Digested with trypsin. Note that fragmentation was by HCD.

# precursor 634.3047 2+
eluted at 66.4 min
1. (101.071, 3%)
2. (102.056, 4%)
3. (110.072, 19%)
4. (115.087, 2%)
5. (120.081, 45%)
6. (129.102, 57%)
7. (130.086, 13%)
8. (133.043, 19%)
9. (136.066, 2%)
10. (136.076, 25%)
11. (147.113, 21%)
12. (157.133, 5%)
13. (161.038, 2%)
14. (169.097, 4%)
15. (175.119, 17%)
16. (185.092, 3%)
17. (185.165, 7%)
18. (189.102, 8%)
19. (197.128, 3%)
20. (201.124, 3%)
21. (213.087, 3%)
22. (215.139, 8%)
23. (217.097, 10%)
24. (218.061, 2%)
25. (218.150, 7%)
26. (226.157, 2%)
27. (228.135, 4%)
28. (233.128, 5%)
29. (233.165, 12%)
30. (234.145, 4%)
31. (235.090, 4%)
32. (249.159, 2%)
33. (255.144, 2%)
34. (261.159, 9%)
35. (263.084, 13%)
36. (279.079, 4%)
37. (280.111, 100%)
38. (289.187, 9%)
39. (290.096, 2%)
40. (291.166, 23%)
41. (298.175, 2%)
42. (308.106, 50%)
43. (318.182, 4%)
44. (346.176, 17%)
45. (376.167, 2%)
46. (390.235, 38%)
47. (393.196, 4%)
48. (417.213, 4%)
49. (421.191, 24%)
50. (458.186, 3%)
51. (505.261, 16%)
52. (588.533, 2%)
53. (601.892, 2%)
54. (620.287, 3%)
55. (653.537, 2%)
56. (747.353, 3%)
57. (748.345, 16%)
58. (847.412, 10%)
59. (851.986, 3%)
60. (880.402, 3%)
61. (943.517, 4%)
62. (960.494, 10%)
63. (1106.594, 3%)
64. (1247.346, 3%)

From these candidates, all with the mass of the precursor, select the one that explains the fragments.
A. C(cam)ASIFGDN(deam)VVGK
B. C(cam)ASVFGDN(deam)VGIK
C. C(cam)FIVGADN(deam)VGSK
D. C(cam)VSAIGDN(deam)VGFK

Answer: C
Matched b and y ions per candidate: 1 for A, 1 for B, 11 for C and 1 for D.

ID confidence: 0.99
Peak labels:
147.113 y1
234.145 y2
291.166 y3
390.235 y4
505.261 y5
620.287 y6
748.345 y8
847.412 y9
960.494 y10
308.106 b2
421.191 b3
129.102 y1-H2O
130.086 y1-NH3
290.096 b2-H2O
133.043 a1
280.111 a2
393.196 a3
228.135 VGA internal
233.165 FI-CO internal
261.159 FI internal
120.081 immonium F